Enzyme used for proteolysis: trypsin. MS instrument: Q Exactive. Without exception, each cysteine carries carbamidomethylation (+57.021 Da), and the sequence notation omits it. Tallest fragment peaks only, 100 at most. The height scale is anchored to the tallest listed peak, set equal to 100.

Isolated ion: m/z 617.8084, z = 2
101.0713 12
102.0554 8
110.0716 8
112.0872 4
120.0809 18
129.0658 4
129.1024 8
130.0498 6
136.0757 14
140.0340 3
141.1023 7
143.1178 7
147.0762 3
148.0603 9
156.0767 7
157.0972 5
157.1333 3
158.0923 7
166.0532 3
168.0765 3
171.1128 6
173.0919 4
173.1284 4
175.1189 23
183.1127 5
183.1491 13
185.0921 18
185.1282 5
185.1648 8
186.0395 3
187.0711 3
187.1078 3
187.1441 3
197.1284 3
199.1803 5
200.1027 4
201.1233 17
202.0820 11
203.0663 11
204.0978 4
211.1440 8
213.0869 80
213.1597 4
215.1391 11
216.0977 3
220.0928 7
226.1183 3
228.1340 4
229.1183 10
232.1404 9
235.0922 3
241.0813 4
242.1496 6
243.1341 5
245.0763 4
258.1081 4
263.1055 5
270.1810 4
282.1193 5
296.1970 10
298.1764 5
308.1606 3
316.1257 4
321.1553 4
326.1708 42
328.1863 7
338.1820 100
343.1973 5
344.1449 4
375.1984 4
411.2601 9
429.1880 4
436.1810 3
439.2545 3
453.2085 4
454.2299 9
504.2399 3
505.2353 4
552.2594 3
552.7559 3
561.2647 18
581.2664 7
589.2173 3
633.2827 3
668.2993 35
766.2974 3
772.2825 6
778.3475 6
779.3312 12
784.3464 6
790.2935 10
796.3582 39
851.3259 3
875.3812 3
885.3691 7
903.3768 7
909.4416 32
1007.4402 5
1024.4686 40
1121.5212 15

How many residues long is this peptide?
Length: 10 residues.

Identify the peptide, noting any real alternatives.
LPDIQSQDYR
Match confidence: 0.99
Lower-ranked matches: none

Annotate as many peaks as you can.
* 101.0713 = imm(Q)
* 112.0872 = imm(R-NH3)
* 136.0757 = imm(Y)
* 158.0923 = y(1)-NH3+
* 175.1189 = y(1)+
* 183.1491 = a(2)+
* 185.0921 = internal PD-CO
* 201.1233 = internal DI-CO
* 211.1440 = b(2)+
* 213.0869 = internal PD
* 216.0977 = internal QS
* 229.1183 = internal DI
* 242.1496 = internal IQ
* 298.1764 = a(3)+
* 308.1606 = b(3)-H2O+
* 321.1553 = y(2)-NH3+
* 326.1708 = b(3)+
* 338.1820 = y(2)+
* 411.2601 = a(4)+
* 436.1810 = y(3)-NH3+
* 439.2545 = b(4)+
* 453.2085 = y(3)+
* 454.2299 = internal PDIQ
* 552.2594 = y(9)-H2O++
* 552.7559 = y(9)-NH3++
* 561.2647 = y(9)++
* 581.2664 = y(4)+
* 668.2993 = y(5)+
* 778.3475 = y(6)-H2O+
* 779.3312 = y(6)-NH3+
* 796.3582 = y(6)+
* 909.4416 = y(7)+
* 1007.4402 = y(8)-NH3+
* 1024.4686 = y(8)+
* 1121.5212 = y(9)+

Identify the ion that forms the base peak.
m/z 338.1820 is due to y(2)+, that is, the last 2 residues (YR), charge 1+.

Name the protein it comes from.
CO2 hydration protein (chpY, Q8VPV7), residues 421 to 430; number of other genes with the same peptide: 1.

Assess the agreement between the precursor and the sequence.
The expected m/z is 617.8068, making the error +2.7 ppm.

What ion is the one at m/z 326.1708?
Peak at m/z 326.1708, assigned b(3)+: the first 3 residues (LPD), charge 1+.